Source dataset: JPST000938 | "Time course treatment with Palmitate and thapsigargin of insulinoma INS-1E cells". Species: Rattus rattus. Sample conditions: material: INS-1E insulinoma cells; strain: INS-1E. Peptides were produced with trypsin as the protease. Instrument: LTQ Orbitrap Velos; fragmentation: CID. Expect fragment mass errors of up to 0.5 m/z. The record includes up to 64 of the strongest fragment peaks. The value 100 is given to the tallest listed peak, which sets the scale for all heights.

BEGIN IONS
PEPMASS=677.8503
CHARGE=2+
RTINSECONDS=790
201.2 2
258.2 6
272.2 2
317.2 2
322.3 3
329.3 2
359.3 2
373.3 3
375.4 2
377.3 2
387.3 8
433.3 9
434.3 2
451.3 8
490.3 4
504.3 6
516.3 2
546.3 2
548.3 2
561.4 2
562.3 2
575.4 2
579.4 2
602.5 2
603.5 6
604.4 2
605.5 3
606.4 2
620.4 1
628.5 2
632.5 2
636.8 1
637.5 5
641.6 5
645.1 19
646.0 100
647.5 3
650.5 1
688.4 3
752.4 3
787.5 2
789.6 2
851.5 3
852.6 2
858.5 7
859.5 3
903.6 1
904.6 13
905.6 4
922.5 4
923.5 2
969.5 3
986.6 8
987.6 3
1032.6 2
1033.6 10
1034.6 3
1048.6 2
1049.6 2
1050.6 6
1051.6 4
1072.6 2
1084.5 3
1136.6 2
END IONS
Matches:
- [+304.2054]-QAVSVDEM[+15.9949]R, secure, 99%
Modified residues: an iTRAQ 8-plex tag on the N-terminus and oxidation on M8
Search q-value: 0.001
Neutral mass: 1353.686 Da
Stretches of unproven order: S4-V5, M8-R9
Peak annotations: 322.3 is y2 | 433.3 is b1 | 451.3 is y3 | 504.3 is b2 | 575.4 is a3 | 603.5 is b3 | 604.4 is b3 M+1 | 752.4 is y6 | 789.6 is b5 | 851.5 is y7 | 852.6 is y7 M+1 | 904.6 is b6 | 905.6 is b6 M+1 | 922.5 is y8 | 923.5 is y8 M+1 | 1033.6 is b7 | 1034.6 is b7 M+1